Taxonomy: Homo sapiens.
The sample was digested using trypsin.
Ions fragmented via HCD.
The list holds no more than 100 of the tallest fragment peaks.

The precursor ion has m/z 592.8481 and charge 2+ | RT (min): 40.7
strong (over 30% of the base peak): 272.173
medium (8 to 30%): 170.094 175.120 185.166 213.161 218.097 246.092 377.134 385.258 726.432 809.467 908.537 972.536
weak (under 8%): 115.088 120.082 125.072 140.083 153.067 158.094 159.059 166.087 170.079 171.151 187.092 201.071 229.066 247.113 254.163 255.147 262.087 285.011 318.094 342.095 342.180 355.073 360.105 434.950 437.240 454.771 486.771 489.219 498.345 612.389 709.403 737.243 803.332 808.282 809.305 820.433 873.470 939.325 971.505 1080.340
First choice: IVVM(+15.99)NNLLPR
Posterior probability: 0.99
Could also be: nothing close
Mods: oxidation on M4 | Monoisotopic mass: 1183.6747 Da | Mass error: +5.8 ppm | Precursor neutral mass: 1183.682 Da | Residues whose order the peaks leave open: I1-V2
Peaks accounted for:
y(1) 175.120
y(2) 272.173
y(3) 385.258
y(4) 498.345
y(5) 612.389
y(6) 726.432
y(7) 873.470
y(7)^2 437.240
y(8) 972.536
y(8)^2 486.771
b(2) 213.161
y(1)-NH3 158.094
y(2)-H2O 254.163
y(2)-NH3 255.147
y(6)-NH3 709.403
y(7)-CH4SO 809.467
y(8)-CH4SO 908.537
y(8)-CH4SO^2 454.771
a(2) 185.166
int VM(+15.99) 247.113
int M(+15.99)N 262.087
int NNL 342.180
int M(+15.99)NNL 489.219